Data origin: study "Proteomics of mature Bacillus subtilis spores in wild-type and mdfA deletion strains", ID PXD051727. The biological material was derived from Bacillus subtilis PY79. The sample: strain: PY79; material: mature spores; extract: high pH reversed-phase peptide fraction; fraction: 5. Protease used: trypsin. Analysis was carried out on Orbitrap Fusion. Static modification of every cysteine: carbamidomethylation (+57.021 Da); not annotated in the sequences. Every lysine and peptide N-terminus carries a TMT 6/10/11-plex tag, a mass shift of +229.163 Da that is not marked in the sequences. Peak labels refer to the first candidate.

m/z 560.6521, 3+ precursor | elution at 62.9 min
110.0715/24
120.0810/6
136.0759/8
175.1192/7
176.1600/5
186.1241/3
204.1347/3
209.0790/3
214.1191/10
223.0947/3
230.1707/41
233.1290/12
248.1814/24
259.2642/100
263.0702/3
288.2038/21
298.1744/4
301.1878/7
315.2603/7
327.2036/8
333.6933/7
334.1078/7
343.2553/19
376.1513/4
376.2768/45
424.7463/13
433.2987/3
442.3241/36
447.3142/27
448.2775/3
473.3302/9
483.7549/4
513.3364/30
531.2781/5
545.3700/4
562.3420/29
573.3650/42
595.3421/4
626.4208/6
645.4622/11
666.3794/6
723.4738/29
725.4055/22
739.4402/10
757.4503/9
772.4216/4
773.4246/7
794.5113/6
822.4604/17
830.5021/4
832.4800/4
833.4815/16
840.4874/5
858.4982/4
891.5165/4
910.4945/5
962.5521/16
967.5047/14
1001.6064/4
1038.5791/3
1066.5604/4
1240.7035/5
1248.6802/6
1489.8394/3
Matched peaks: 136.08 [imm Y], 230.17 [tag ion], 315.26 [a1], 343.26 [b1], 376.15 [int(PYD)], 376.28 [y1], 442.32 [b2], 447.31 [y2], 545.37 [a3], 562.34 [y3], 573.37 [b3], 725.41 [y4], 739.44 [b5-H2O], 757.45 [b5], 822.46 [y5], 830.50 [a6], 840.49 [b6-H2O], 858.50 [b6]
Candidate: IVMPSTPYDAK
Probability: 0.99
Could also be: none found
PTMs: only the fixed ones | Formula: C71[13C]8H128N14[15N]2O21S | Explained intensity: 41% | Bonds covered: 9 of 10 | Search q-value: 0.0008 | Measured neutral mass: 1678.934 Da